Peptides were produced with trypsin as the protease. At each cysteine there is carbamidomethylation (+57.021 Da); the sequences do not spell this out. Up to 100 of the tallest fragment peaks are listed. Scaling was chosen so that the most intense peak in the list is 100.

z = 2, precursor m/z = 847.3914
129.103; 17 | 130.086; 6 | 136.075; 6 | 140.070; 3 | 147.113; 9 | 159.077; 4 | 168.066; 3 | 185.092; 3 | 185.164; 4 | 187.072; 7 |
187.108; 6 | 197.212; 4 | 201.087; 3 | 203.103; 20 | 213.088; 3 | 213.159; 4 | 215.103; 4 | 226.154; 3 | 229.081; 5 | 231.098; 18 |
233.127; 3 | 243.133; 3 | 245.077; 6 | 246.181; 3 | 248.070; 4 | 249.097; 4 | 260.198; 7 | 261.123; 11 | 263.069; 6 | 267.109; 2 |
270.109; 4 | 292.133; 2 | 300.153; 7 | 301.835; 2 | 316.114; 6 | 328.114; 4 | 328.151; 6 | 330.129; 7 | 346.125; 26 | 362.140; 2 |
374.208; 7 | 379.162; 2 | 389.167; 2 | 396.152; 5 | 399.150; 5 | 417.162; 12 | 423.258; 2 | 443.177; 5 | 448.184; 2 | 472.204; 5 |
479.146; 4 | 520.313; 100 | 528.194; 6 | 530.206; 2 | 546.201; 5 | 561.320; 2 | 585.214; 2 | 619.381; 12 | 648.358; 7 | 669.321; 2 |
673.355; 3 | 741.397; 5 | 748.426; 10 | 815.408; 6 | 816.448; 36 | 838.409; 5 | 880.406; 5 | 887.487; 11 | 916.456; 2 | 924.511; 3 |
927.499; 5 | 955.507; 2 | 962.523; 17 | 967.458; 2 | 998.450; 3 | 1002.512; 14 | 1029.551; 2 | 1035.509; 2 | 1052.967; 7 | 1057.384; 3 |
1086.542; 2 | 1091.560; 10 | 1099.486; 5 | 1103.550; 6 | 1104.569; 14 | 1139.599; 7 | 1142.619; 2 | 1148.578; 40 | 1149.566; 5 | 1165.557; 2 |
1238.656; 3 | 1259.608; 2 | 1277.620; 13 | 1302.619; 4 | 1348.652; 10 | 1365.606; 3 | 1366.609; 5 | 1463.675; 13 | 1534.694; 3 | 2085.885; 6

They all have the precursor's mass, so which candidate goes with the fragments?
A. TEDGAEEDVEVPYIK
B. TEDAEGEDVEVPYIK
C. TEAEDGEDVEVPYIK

Chosen: B (TEDAEGEDVEVPYIK).

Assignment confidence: 0.99
Assigned peaks: 129.10 y1-H2O, 130.09 y1-NH3, 136.08 imm. Y, 147.11 y1, 159.08 int DA-CO, 187.07 int DA, 187.11 int DV-CO, 201.09 int AE, 203.10 a2, 213.09 b2-H2O, 215.10 int DV, 231.10 b2, 233.13 int PY-CO, 245.08 int ED, 260.20 y2, 261.12 int PY, 316.11 int EDA, 328.11 b3-H2O, 346.13 b3, 374.21 int PYI, 389.17 a4, 399.15 b4-H2O, 417.16 b4, 423.26 y3, 520.31 y4, 528.19 b5-H2O, 546.20 b5, 585.21 b6-H2O, 619.38 y5, 748.43 y6, 962.52 y8, 1057.38 b10-H2O, 1091.56 y9, 1148.58 y10, 1259.61 y11-H2O, 1277.62 y11, 1348.65 y12, 1463.68 y13